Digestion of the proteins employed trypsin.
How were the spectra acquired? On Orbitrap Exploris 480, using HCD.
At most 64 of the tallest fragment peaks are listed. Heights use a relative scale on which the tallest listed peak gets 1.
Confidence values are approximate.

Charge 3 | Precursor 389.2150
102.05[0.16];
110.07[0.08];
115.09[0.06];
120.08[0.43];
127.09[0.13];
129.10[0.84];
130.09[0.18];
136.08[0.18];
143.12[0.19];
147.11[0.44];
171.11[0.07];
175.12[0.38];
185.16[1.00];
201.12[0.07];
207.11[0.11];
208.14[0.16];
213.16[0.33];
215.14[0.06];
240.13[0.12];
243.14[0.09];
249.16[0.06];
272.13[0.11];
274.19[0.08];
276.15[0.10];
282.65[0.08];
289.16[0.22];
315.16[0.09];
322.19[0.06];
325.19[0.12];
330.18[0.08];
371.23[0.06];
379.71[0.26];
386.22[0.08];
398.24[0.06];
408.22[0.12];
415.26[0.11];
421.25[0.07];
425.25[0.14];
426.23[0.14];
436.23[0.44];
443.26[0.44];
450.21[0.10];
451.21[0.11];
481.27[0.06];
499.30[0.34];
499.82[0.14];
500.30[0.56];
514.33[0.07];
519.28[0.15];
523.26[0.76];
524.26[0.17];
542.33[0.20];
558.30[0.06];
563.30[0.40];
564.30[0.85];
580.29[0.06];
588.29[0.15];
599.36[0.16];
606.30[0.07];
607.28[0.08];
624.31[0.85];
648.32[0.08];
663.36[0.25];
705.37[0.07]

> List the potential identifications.
* KNSIVTSFNR	99%

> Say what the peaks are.
- 624.31: y5
- 523.26: y4
- 436.23: y3
- 443.26: b4
- 120.08: immonium F
- 175.12: y1
- 289.16: y2
- 542.33: b5
- 425.25: b4-H2O
- 426.23: b4-NH3
- 272.13: y2-NH3
- 415.26: a4
- 315.16: int NSI
- 607.28: y5-NH3
- 330.18: b3
- 606.30: y5-H2O
- 705.37: y6-H2O

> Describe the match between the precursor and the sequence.
The calculated m/z is 389.2157, so the error is -1.7 ppm.

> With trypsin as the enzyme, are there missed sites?
1 found, after K1.

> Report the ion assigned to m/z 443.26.
Peak at m/z 443.26, assigned b4: the first 4 residues (KNSI), charge 1+.